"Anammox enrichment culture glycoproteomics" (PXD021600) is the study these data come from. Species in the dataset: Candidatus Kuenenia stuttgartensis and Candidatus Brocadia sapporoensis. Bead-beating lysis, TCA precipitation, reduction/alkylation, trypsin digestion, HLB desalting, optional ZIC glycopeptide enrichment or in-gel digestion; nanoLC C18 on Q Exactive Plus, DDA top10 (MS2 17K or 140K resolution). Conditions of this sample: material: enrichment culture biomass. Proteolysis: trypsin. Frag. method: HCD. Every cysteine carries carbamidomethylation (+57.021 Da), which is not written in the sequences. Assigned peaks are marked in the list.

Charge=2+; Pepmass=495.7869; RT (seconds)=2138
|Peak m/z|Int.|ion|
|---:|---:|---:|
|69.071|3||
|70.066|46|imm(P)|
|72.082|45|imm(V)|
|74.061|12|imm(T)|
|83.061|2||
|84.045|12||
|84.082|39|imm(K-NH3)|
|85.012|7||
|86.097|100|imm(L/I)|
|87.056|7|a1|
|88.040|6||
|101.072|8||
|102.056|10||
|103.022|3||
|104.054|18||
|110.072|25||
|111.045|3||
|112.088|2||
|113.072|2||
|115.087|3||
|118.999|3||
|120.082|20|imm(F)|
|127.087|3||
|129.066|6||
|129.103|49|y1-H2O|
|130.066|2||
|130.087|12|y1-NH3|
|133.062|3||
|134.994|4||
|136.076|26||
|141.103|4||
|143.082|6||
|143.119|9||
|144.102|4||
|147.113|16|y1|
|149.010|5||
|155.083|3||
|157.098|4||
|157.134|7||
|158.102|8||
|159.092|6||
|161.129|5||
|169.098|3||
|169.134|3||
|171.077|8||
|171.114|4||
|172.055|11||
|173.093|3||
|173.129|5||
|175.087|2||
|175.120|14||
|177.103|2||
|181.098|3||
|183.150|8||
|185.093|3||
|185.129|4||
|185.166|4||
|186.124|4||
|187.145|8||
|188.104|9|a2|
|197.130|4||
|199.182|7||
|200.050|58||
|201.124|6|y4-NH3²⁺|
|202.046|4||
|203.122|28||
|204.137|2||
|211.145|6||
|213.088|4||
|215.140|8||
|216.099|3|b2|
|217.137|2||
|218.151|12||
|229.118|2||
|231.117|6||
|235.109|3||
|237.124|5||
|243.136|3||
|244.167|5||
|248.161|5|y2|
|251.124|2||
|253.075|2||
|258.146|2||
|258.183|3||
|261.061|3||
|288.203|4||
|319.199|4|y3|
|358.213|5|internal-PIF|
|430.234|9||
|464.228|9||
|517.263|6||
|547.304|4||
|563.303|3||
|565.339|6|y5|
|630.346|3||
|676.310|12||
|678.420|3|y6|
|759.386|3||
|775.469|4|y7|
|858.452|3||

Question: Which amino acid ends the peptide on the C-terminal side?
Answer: Lysine, i.e. K.

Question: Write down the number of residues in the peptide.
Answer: 9 residues long.

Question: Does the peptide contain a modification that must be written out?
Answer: No, nothing to report.

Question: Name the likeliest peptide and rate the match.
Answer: NTPIFVATK
Conf.: 99%